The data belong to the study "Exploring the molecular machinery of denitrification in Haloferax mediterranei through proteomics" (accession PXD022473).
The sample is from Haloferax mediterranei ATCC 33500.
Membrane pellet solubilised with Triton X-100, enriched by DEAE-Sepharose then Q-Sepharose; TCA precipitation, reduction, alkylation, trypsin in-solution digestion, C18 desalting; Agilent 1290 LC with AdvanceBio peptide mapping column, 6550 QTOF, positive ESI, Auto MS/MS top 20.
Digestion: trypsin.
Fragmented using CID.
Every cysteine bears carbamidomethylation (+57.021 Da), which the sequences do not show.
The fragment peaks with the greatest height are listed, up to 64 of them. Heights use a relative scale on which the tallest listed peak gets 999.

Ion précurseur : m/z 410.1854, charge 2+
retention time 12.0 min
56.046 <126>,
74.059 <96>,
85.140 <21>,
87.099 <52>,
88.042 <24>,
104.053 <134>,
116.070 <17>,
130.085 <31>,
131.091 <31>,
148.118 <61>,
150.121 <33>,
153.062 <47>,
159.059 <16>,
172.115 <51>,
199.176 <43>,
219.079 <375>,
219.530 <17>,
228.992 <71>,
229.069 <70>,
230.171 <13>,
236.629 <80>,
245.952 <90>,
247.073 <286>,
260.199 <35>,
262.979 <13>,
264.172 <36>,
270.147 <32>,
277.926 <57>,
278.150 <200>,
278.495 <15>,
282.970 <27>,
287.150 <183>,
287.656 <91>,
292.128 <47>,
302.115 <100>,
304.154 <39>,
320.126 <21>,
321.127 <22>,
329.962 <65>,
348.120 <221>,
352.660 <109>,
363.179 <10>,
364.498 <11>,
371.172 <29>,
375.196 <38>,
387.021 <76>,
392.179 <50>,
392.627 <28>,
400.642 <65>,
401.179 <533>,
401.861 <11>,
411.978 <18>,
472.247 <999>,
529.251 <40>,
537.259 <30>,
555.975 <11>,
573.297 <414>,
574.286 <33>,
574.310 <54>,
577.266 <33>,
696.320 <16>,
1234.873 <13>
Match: DMTPAER (low, 60%)
Measured neutral mass: 818.356 Da
Interpreted peaks:
imm T 74.06
imm M 104.05
a2 219.08
y4++ 236.63
b2 247.07
y5-H2O++ 278.15
y5++ 287.15
y2 304.15
a3 320.13
b3 348.12
y3 375.20
p-H2O++ 401.18
y4 472.25
y5 573.30